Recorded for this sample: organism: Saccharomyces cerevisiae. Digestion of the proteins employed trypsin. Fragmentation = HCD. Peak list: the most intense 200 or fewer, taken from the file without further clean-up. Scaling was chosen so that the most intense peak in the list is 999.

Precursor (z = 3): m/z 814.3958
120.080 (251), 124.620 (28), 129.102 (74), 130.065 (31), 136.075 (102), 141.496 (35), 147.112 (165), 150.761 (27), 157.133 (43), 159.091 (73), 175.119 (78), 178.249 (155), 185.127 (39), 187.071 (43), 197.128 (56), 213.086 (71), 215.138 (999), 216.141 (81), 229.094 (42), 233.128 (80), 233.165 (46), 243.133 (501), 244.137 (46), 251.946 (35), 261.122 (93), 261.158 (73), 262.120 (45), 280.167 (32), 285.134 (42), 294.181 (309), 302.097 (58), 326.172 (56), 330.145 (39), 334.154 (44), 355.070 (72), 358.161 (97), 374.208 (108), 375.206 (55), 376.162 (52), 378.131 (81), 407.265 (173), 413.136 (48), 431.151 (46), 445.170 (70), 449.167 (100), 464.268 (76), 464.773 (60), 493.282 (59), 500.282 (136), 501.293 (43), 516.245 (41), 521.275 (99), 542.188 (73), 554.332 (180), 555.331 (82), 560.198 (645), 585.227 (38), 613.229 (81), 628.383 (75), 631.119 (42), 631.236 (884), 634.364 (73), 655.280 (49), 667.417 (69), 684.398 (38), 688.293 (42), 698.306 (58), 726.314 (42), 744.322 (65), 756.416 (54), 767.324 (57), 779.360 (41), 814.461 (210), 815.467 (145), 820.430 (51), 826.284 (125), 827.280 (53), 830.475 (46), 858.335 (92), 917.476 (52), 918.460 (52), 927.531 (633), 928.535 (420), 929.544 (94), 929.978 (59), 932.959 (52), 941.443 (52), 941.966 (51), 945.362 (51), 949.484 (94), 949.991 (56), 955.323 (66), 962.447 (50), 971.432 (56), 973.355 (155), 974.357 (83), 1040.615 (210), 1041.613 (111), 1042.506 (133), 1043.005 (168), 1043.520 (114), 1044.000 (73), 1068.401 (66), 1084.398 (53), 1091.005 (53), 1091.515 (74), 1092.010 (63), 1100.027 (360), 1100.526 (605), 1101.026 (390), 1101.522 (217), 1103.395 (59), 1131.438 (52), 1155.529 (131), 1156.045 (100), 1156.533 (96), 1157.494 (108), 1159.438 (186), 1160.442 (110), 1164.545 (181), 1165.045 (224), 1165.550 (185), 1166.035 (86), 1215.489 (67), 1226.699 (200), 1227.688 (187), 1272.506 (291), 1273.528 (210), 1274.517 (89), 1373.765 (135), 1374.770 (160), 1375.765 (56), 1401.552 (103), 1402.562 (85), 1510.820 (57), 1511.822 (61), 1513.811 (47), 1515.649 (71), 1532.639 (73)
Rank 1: LEDGEEEEHFWLPYLFLFK
Conf.: 0.99
Modifications: none
Formula: C119H161N23O33
Calculated monoisotopic mass: 2440.1627 Da
Precursor mass error: +1.2 ppm
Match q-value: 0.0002
Precursor neutral mass: 2440.166 Da
Order not shown by the fragments: G4-E5
Fragment ions: 120.080 immonium F, 129.102 y1-H2O, 136.075 immonium Y, 147.112 y1, 159.091 immonium W, 187.071 int GE, 215.138 a2, 216.141 a2 iso1, 233.128 int PY-CO, 233.165 int LF-CO, 243.133 b2, 244.137 b2 iso1, 261.122 int PY, 261.158 int LF, 285.134 int HF, 294.181 y2, 302.097 int EDG, 334.154 int FW, 358.161 b3, 374.208 int LPY, 407.265 y3, 464.268 y7^2, 464.773 y7^2 iso1, 521.275 int PYLF, 554.332 y4, 555.331 y4 iso1, 667.417 y5, 820.430 y12^2, 830.475 y6, 927.531 y7, 928.535 y7 iso1, 929.544 y7 iso2, 949.484 y14^2, 949.991 y14^2 iso1, 1040.615 y8, 1041.613 y8 iso1, 1042.506 y16^2, 1043.005 y16^2 iso1, 1068.401 b9, 1091.005 y17-H2O^2, 1091.515 y17-H2O^2 iso1, 1092.010 y17-H2O^2 iso2, 1100.027 y17^2, 1100.526 y17^2 iso1, 1101.026 y17^2 iso2, 1101.522 y17^2 iso3, 1155.529 y18-H2O^2, 1156.045 y18-NH3^2, 1164.545 y18^2, 1165.045 y18^2 iso1, 1165.550 y18^2 iso2, 1215.489 b10, 1226.699 y9, 1373.765 y10, 1374.770 y10 iso1, 1375.765 y10 iso2, 1401.552 b11, 1402.562 b11 iso1, 1510.820 y11, 1511.822 y11 iso1